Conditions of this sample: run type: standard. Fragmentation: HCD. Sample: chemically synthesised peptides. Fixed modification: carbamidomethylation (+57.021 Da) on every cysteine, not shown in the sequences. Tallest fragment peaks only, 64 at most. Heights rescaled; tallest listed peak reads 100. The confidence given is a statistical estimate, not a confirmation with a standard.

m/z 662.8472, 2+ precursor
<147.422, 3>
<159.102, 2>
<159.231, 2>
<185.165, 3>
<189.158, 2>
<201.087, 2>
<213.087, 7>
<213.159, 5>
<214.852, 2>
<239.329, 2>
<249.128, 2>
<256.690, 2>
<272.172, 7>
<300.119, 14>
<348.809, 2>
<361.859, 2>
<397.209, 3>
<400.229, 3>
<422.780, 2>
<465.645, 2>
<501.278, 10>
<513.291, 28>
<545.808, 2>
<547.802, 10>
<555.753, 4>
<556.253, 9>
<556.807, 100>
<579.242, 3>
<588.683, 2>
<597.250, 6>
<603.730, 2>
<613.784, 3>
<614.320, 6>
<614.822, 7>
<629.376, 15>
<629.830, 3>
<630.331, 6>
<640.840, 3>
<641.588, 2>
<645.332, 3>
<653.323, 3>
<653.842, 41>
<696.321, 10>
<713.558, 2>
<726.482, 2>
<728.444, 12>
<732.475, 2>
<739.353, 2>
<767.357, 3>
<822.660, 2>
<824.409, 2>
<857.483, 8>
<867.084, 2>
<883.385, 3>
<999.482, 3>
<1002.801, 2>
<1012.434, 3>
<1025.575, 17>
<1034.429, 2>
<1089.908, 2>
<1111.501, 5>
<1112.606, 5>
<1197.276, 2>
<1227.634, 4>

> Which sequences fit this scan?
1. PDSPAEVKTQPR (99%)

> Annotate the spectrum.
{"272.172": "y2 +PR", "400.229": "y3 +Q", "501.278": "y4 +T", "629.376": "y5 +K", "728.444": "y6 +V", "857.483": "y7 +E", "1025.575": "y9 +PA", "513.291": "y9^2+", "1112.606": "y10 +S", "556.807": "y10^2+", "1227.634": "y11 +D", "614.320": "y11^2+", "213.087": "b2 +PD", "300.119": "b3 +S", "597.250": "b6 +PAE", "696.321": "b7 +V", "824.409": "b8 +K", "547.802": "y10-18^2+", "579.242": "b6-18", "653.842": "precursor-18^2+", "201.087": "AE internal", "397.209": "PAEV internal", "614.822": "y11^2+ isotope"}

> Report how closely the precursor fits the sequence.
That is an error of +1.2 ppm, since the calculated m/z is 662.8464.

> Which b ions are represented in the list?
b2, b3, b6, b7 and b8.

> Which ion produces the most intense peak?
The annotation at m/z 556.807 is y10^2+, which stands for the last 10 residues (SPAEVKTQPR), charge 2+.